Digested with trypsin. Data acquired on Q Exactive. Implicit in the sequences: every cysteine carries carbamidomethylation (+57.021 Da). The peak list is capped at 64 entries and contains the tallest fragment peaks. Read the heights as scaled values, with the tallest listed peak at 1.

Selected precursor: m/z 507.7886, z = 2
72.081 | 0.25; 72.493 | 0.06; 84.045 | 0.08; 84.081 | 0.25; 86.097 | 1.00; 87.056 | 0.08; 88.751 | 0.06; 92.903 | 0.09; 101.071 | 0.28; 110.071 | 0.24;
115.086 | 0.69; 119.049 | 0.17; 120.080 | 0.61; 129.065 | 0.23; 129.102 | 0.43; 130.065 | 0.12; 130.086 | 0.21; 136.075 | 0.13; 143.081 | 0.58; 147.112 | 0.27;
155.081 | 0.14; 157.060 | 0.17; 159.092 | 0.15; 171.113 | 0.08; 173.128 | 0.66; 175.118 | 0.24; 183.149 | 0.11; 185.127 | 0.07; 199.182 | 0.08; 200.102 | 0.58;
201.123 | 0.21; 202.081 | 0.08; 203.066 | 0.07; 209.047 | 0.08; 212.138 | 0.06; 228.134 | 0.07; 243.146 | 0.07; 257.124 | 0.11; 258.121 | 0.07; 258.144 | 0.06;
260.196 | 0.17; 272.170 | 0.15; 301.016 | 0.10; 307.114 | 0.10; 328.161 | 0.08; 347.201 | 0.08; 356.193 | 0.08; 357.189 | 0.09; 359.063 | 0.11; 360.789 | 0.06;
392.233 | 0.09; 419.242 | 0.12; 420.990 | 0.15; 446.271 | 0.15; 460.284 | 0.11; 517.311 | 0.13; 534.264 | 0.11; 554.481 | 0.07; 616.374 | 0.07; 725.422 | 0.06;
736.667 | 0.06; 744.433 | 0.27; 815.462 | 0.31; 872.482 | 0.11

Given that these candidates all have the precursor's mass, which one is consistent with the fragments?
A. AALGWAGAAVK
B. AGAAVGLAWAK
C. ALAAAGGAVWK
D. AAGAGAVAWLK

Option D.

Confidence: 0.99
Peaks accounted for: 72.08 [imm V] | 84.08 [imm K-NH3] | 86.10 [imm L/I] | 101.07 [internal AG-CO] | 115.09 [a2] | 129.07 [internal AG] | 129.10 [y1-H2O] | 130.09 [y1-NH3] | 143.08 [b2] | 147.11 [y1] | 159.09 [imm W] | 171.11 [internal AV] | 200.10 [b3] | 228.13 [internal GAV] | 257.12 [internal AGAG] | 258.12 [internal AW] | 260.20 [y2] | 328.16 [b5] | 357.19 [internal VAW] | 446.27 [y3] | 517.31 [y4] | 616.37 [y5] | 744.43 [y7] | 815.46 [y8] | 872.48 [y9]